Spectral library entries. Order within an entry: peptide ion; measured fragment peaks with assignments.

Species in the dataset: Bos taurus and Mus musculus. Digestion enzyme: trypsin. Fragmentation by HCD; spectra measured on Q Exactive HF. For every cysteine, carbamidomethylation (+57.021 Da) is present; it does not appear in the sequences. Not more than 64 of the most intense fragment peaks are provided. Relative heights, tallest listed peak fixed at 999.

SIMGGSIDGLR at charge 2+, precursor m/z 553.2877
78.466 31
78.758 29
84.045 30
84.081 82
86.097 514 L/I immonium
91.388 30
96.107 25
101.071 35
104.053 251 M immonium
110.071 51
120.081 823
129.102 150
130.087 56
136.076 244
141.102 35
147.113 134
169.097 34
173.128 999 a2
175.119 189 y1
186.088 49
187.108 33
189.069 41 int. MG
197.127 50
201.087 70
201.123 342 b2
201.791 28
214.155 34
217.136 46
232.112 59
233.165 422
242.523 28
246.155 47
249.158 29
261.159 147
277.894 36
307.145 60
310.177 136
345.224 356 y3
418.199 32
432.223 43
457.244 36
460.248 68 y4
514.262 48
578.107 35
643.308 57
660.367 58 y6
717.380 143
766.384 33
774.411 446 y8
843.381 77
844.388 176
863.433 37
905.451 339 y9
Conf.: confident, 99%

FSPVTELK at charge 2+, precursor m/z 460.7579
70.066 361 P immonium
70.070 20
72.081 28 V immonium
84.081 62 K-NH3 immonium
86.097 118 L/I immonium
120.070 18
120.073 14
120.081 999 F immonium
129.102 151 y1-H2O
130.086 84 y1-NH3
147.113 185 y1
157.097 31 int. SP-CO
159.091 61
162.091 295
162.105 19
169.133 397 int. PV-CO
173.128 28 int. VT-CO
175.120 24
185.092 25 int. SP
189.102 43
195.076 20
197.128 237 int. PV
199.180 15
201.124 32 int. VT
203.103 14 int. TE-CO
207.095 14
207.113 786 a2
207.135 27
214.632 54
231.098 155 int. TE
234.145 42
235.108 230 b2
242.186 62 y2-H2O
254.148 14
260.165 16
260.197 378 y2
266.152 21
280.166 38 int. PVT-H2O
298.176 122 int. PVT
312.155 30 int. VTE-H2O
330.167 48 int. VTE
343.707 536 y6++
344.177 46
371.227 64 y3-H2O
381.209 19
383.191 31
389.239 56 y3
399.225 46
409.208 75
427.218 277 int. PVTE
427.282 16
446.261 15
472.278 18 y4-H2O
490.287 445 y4
512.310 65
514.251 18
522.293 17
540.303 60 int. PVTEL
571.347 21 y5-H2O
589.354 184 y5
599.342 17
668.388 18
686.408 240 y6
773.446 24 y7
Conf.: confident, 99%

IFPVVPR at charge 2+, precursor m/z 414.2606
59.770 36
62.378 37
70.066 772 P immonium
72.081 141 V immonium
84.081 110
86.097 999 L/I immonium
98.026 36
101.071 41
115.087 49
120.081 766 F immonium
129.102 109
136.076 158
147.112 63
156.077 91
169.133 467 int. PV-CO
175.119 185 y1
187.145 112
197.128 400 int. PV
201.123 89
212.943 45
215.109 167
215.136 51
217.133 55
221.128 93
229.118 48
230.108 41
233.165 660 a2
245.307 45
255.145 310 y2-NH3
257.982 45
261.160 99 b2
272.170 268 y2
274.188 110
284.184 669 y5++
285.137 43
296.196 61 int. PVV
300.661 54
304.163 49
329.223 48
365.761 48
371.240 594 y3
385.337 39
470.308 422 y4
493.465 44
567.360 713 y5
601.899 45
621.333 43
Conf.: confident, 98%

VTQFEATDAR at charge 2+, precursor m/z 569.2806
84.045 217 E-H2O immonium
84.081 155
86.097 418
101.071 383 Q immonium
102.055 181 E immonium
110.071 333
119.081 114
120.081 137 F immonium
128.107 132
129.066 113
129.102 324
130.086 119
136.076 405
147.113 252
155.117 100
166.086 440
173.092 104
173.129 364 a2
175.119 417 y1
183.113 310 b2-H2O
185.091 109
195.076 97
199.071 91
200.139 84
201.124 243 b2
204.134 147
212.102 143
213.087 277
213.870 111
213.896 109
219.080 84
226.154 131
230.113 248
231.114 173
240.096 124
244.165 908
246.156 999 y2
247.110 136
259.107 90
268.139 90
290.134 92
311.172 166 b3-H2O
320.171 86
326.172 174
343.233 84
348.169 202
357.249 166
361.183 94 y3
368.228 102
460.218 240 y8-H2O++
462.230 164 y4
533.268 503 y5
558.283 120
617.332 111
622.278 101
662.308 473 y6
718.390 170
809.378 804 y7
819.426 132
869.449 86
890.471 268
891.461 97
920.403 103 y8-NH3
937.444 191 y8
Conf.: confident, 99%

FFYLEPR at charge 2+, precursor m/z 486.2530
70.066 77 P immonium
72.081 53
79.725 31
80.461 31
84.081 40
86.097 299 L/I immonium
107.760 32
110.071 35
111.264 33
117.103 40
120.081 999 F immonium
129.102 65
136.076 184 Y immonium
147.113 49
175.119 123 y1
199.180 81
206.590 32
214.841 170
227.103 58 int. EP
249.160 50
255.145 112 y2-NH3
267.149 424 a2
272.171 446 y2
295.143 68 b2
301.803 38
404.534 37
514.300 166 y4
532.570 42
537.226 44
603.161 43
677.360 325 y5
Conf.: probable, 90%

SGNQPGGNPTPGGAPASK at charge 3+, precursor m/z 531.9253
129.102 69 y1-H2O
130.087 38 y1-NH3
132.077 41
136.076 41
145.061 82 b2
147.044 71
147.112 45 y1
153.102 35
155.081 45 int. PG
169.097 48 int. AP
171.113 250 int. PT-CO
172.071 32 int. GN
199.107 50 int. PT
212.102 73 int. NP
214.280 71
216.135 53 y2-H2O
226.082 57
229.093 36 int. GGN
234.145 128 y2
243.108 113 int. NQ
255.145 51
256.128 58 int. TPG
259.103 173 b3
274.138 32
276.130 199
281.124 71
283.106 30
283.140 127 int. QPG
298.150 37
300.129 31 int. GNQ
309.117 38
326.146 318 int. PGGN
326.186 31
342.688 245 y8++
352.201 32
353.108 35
369.157 29 b4-H2O
370.137 102 b4-NH3
380.195 42 int. PGGAP
384.222 50 y4-H2O
387.163 152 b4
402.234 525 y4
423.194 29
451.232 81 int. PGGAPA
473.271 29 y5
478.240 103
479.225 51
496.250 57
507.220 32
524.241 47
530.293 65 y6
538.258 52
556.273 54
587.315 234 y7
661.218 46
666.356 43 y8-H2O
677.263 30
678.249 88
684.368 999 y8
694.289 49 b8-H2O
695.273 154 b8-NH3
712.302 165 b8
864.455 36 y10-H2O
882.461 44 y10
Conf.: confident, 99%